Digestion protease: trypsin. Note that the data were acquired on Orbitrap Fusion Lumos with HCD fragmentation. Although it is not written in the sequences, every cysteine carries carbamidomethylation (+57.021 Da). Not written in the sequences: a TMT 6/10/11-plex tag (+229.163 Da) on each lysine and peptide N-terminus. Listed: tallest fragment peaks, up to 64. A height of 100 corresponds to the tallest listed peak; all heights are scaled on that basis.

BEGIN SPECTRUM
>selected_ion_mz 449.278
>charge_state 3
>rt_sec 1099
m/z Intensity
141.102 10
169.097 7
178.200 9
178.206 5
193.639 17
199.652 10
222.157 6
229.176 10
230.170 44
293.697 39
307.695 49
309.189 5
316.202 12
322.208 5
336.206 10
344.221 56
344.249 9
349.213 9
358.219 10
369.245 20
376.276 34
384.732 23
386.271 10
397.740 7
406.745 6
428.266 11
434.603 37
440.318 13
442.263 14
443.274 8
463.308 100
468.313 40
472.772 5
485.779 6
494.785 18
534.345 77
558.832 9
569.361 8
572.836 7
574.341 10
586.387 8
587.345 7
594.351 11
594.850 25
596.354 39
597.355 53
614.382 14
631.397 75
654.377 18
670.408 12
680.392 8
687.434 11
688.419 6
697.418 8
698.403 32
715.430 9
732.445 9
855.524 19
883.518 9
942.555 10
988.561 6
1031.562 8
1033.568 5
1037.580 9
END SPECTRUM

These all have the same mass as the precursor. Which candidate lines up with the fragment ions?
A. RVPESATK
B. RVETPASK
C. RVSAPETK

B, which is RVETPASK. Series b and y, matched ions: 4 for A, 16 for B and 5 for C.

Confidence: very strong
Ion assignments: 141.102 = int PA-CO; 169.097 = int PA; 193.639 = b1^2; 230.170 = intact tag; 307.695 = b3^2; 316.202 = y4^2; 349.213 = b4-H2O^2; 358.219 = b4^2; 376.276 = y1; 386.271 = b1; 397.740 = b5-H2O^2; 406.745 = b5^2; 442.263 = b6^2; 443.274 = parent-H2O^3; 463.308 = y2; 468.313 = b2-NH3; 485.779 = b7^2; 534.345 = y3; 586.387 = a3; 597.355 = b3-NH3; 614.382 = b3; 631.397 = y4; 687.434 = a4; 697.418 = b4-H2O; 698.403 = b4-NH3; 715.430 = b4; 732.445 = y5; 855.524 = a6; 883.518 = b6